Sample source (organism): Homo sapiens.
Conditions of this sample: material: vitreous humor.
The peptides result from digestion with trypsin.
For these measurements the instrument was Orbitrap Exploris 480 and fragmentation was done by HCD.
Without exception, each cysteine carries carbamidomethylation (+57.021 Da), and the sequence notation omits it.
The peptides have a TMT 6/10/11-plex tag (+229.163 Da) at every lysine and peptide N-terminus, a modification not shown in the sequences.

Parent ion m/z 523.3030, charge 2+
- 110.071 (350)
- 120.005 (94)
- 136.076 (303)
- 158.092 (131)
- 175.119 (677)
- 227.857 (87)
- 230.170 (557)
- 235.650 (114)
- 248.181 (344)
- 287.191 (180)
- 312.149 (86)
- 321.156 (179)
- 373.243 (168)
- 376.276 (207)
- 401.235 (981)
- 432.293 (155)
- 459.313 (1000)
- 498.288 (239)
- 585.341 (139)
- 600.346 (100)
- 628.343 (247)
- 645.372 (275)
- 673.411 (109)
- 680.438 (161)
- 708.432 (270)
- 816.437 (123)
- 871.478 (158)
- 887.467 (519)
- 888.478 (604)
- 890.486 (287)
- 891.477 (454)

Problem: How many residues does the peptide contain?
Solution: 7 residues.

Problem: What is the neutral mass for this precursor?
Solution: A neutral mass of 1044.591 Da follows from (m/z − 1.00728) × 2.

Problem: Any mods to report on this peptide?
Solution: The answer is no.

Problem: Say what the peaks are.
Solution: 175.12 y1 +R | 645.37 y5 | 287.19 b1 +G | 401.24 b2 +N | 498.29 b3 +P | 708.43 b5 +PI | 158.09 y1-NH3 | 321.16 y2-NH3 | 628.34 y5-NH3 | 373.24 a2 | 136.08 immonium Y | 230.17 cleaved tag

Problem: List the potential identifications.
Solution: GNPPIYR [95%]

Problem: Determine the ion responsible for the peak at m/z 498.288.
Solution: At m/z 498.288: b3, corresponding to the first 3 residues (GNP), charge 1+.

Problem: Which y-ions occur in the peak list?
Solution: y1 and y5.

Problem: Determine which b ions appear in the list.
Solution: b1, b2, b3 and b5.

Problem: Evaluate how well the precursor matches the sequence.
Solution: The expected m/z is 523.3032, making the error -0.5 ppm.